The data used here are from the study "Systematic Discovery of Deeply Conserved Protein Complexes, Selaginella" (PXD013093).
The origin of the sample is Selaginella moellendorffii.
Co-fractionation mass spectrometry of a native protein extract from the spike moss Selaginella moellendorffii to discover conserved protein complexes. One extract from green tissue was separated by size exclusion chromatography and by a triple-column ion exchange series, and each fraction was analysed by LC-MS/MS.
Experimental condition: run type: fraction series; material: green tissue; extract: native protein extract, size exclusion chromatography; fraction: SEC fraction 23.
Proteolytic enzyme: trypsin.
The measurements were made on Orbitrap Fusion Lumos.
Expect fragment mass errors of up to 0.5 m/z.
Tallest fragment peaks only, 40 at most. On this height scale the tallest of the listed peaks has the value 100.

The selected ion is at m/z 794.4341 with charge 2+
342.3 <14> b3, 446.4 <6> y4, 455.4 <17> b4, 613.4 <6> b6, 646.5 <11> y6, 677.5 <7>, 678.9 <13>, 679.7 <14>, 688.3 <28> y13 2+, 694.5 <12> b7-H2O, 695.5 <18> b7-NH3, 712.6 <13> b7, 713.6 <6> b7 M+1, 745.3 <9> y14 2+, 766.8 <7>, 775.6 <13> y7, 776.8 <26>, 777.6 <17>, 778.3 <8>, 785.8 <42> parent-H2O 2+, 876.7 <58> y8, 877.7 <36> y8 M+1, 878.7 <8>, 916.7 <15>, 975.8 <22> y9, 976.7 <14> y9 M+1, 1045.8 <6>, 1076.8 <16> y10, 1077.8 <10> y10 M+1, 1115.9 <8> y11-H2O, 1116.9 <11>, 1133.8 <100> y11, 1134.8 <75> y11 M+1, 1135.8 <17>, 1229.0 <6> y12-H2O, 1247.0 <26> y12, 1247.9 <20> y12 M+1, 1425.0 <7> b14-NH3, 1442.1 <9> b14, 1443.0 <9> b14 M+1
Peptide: VNQIGTVTESIEAVK, probability 99%
Mods: none; Calculated monoisotopic mass: 1586.8516 Da; Mass error: +1.3 ppm; Backbone bonds with an ion: 11 of 14; Stretches of unproven order: S10-I11, E12-V14